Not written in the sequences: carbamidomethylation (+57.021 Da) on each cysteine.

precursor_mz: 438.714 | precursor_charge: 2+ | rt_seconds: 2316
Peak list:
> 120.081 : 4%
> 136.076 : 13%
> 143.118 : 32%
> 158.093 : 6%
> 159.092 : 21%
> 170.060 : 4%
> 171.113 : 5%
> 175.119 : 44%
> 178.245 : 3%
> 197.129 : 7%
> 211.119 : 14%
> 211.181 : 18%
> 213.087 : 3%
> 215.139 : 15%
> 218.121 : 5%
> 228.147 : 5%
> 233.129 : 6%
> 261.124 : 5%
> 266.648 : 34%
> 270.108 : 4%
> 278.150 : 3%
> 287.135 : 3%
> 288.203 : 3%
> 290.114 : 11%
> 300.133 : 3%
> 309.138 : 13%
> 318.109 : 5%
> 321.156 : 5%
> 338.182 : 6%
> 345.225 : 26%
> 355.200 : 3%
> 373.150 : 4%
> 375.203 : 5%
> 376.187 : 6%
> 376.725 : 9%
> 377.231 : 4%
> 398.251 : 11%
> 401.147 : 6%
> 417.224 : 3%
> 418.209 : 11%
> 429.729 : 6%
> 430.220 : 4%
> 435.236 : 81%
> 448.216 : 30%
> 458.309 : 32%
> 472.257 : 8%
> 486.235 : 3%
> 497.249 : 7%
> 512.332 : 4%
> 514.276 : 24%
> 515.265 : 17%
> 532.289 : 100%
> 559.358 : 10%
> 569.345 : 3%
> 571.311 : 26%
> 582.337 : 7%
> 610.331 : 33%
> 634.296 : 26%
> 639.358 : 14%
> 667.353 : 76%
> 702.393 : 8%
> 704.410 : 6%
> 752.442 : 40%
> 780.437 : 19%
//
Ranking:
1) ELWGTDR (strong, 95%)
Calculated mass: 875.4137 Da | Explained intensity: 16% | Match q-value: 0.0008 | Measured neutral mass: 875.413 Da
Explained peaks:
- 158.093: y1-NH3
- 159.092: W immonium
- 175.119: y1
- 215.139: a2
- 309.138: y5-NH3(2+)
- 448.216: y4
- 486.235: b4
- 634.296: y5
Probable co-eluting peptide: GLARPDGLPPYR, 3+, precursor 437.91. Ions: b2 171.113, y2 338.182, b4 398.251, y3 435.236, y4 532.289, b6 610.331, b7 667.353, y6 702.393, b8 780.437

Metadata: Organism of origin: Moorella thermoacetica ATCC 39073. Conditions of this sample: strain: ATCC 39073. Cleavage enzyme: trypsin. The spectra come from Orbitrap Fusion Lumos, and fragmentation was by HCD.